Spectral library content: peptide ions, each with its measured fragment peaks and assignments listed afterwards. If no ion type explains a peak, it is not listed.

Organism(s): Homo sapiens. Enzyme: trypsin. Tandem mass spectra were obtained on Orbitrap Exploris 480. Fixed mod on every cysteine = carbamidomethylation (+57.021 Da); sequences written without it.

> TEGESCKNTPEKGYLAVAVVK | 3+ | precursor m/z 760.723
102.055	9 "immonium E"
129.102	89 "y1-H2O"
130.086	31 "y1-NH3"
136.076	10 "immonium Y"
143.118	10 "internal-AV-CO"
147.113	69 "y1"
159.076	10 "internal-EG-CO"
171.112	12 "internal-AV"
187.071	14 "internal-EG"
203.102	100 "a2"
228.172	8 "y2-H2O"
231.097	65 "b2"
246.180	45 "y2"
288.118	22 "b3"
345.249	13 "y3"
416.286	19 "y4"
417.162	10 "b4"
524.337	9 "y10^2+"
586.393	16 "y6"
637.381	16 "y12^2+"
684.028	21 "y19^3+"
699.471	14 "y7"
755.046	10 "precursor-NH3^3+"
883.406	23 "b16^2+"
888.994	10 "y16^2+"
906.361	11 "b8"
919.569	45 "y9"
932.506	28 "y17^2+"
968.460	19 "b18^2+"
1007.403	24 "b9"
1025.536	56 "y19^2+"
1047.656	11 "y10"
1233.514	12 "b11"
1273.750	20 "y12"
Match probability: 0.99

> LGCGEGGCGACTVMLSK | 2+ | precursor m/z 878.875
104.053	9 "immonium M"
129.102	63 "y1-H2O"
130.086	16 "y1-NH3"
133.043	93 "immonium C(cam)"
147.113	37 "y1"
171.112	16 "b2"
187.071	8 "internal-GE"
190.064	10 "internal-GC-CO"
216.133	19 "y2-H2O"
218.059	44 "internal-GC"
234.144	94 "y2"
275.082	19 "internal-GCG"
303.148	19 "a3"
331.143	36 "b3"
347.102	30 "internal-CGE"
347.228	52 "y3"
388.167	9 "b4"
404.123	19 "internal-GCGE"
478.268	80 "y4"
489.212	15 "a5"
517.204	9 "b5"
577.336	23 "y5"
678.384	23 "y6"
838.415	40 "y7"
909.449	16 "y8"
966.476	63 "y9"
1126.505	38 "y10"
1183.526	38 "y11"
1240.548	100 "y12"
1279.475	10 "b13"
1369.576	18 "y13"
1426.614	38 "y14"
Match probability: 0.99